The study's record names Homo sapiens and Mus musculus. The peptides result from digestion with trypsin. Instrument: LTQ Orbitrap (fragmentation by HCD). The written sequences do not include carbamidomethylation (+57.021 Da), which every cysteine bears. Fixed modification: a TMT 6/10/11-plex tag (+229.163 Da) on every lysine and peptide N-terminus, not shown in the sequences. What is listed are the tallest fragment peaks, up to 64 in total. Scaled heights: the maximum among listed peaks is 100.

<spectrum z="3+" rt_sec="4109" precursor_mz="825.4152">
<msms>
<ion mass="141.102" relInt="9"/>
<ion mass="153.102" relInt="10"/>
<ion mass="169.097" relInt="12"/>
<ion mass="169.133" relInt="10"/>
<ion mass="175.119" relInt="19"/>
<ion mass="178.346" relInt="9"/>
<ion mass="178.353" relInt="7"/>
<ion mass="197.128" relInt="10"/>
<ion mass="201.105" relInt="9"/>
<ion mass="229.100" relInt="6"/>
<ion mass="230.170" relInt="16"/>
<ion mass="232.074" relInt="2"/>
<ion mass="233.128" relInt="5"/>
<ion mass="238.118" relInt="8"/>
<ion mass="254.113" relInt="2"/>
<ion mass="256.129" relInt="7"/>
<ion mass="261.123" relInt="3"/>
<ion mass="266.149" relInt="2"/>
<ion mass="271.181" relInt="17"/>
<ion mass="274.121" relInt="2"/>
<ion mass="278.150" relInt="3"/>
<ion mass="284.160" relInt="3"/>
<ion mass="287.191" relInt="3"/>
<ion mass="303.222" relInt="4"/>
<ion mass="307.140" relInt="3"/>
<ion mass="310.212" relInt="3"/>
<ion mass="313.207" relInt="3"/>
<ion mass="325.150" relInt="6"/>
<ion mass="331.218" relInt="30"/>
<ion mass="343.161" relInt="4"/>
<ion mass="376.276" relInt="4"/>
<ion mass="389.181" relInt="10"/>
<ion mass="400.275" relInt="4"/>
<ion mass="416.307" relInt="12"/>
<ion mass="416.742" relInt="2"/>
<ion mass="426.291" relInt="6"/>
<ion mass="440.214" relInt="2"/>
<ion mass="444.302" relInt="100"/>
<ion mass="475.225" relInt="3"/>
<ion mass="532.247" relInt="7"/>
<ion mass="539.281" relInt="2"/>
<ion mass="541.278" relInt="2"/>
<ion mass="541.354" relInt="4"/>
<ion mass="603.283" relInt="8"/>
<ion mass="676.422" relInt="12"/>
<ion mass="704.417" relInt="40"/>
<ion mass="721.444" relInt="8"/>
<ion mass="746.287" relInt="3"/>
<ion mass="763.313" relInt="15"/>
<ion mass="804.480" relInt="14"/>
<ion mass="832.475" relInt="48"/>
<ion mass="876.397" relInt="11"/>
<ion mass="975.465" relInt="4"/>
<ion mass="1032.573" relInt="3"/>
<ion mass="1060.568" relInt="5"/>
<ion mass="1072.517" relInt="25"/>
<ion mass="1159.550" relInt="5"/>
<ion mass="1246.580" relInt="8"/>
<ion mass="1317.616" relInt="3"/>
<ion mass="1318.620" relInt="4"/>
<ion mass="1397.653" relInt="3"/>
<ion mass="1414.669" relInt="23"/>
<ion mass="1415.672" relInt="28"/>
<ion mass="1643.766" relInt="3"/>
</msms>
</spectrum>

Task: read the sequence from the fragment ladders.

The uncharged mass of the precursor at m/z 825.4152 (3+) is 2473.224 Da.

The y series goes from the C-terminus, and its starting value is water plus a proton (19.018):
y1 175.119: +156.101 = R
y 475.225: +300.106 = a gap that may be H + Y, or N + W (this step gives no order)
y 532.247: +57.022 = G
y 603.283: +71.036 = A
y 763.313: +160.030 = C(+57.02)
y 876.397: +113.084 = L/I
y 975.465: +99.068 = V
y 1072.517: +97.052 = P
y 1159.550: +87.033 = S
y 1246.580: +87.030 = S
y 1317.616: +71.036 = A
y 1414.669: +97.053 = P
The whole peptide (MH+) lies 1059.56 above the last y ion, matching a gap that this step does not resolve

In the b series, reading runs from the N-terminus and begins at a proton (1.007):
b1 331.218: +330.211 = T with the terminal +229.16
b2 444.302: +113.084 = L/I
b3 541.354: +97.052 = P
b4 704.417: +163.063 = Y
b5 832.475: +128.058 = Q
b7 1060.568: +228.093 = a gap that may be D + L/I, or E + V, or M + P, or N + N (this step gives no order)

These singly charged ions give only part of the sequence: TLPYQ{228.093}PASSPVLCAG{300.106}R. Mass does not tell L from I, so L stands for either.

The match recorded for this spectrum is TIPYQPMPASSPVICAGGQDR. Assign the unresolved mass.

228.093 = PM (calculated 228.093)
300.106 = GQD (calculated 300.107)
The peptide's calculated mass is 2473.230 Da.

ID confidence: very high
Ions assigned: b2 444.302, b5 832.475, b4 704.417, b1 331.218, y14 13C 1415.672, y10 1072.517, y14 1414.669, y1 175.119, tag ion 230.170, y7 763.313, a5 804.480, int PA 169.097, a4 676.422, a2 416.307, y8 876.397, int PV-CO 169.133, int PV 197.128, int PYQ 389.181, int PM-CO 201.105, int PA-CO 141.102, y12 1246.580, y4^2+ 238.118, y6 603.283, int PAS 256.129, y5 532.247, b2-H2O 426.291, int PM 229.100, y11 1159.550, b7 1060.568, int PY-CO 233.128, int PASS 343.161, y13 13C 1318.620, y9 975.465, a1 303.222, b3 541.354, y7-NH3 746.287, y13 1317.616, y14-NH3 1397.653, int PVI 310.212, int PY 261.123, int SPV 284.160, a7 1032.573, y4 475.225, int PASSP 440.214, int PVICA 541.278, int SPV-H2O 266.149, int PASSPV 539.281, int CA 232.074, int IC 274.121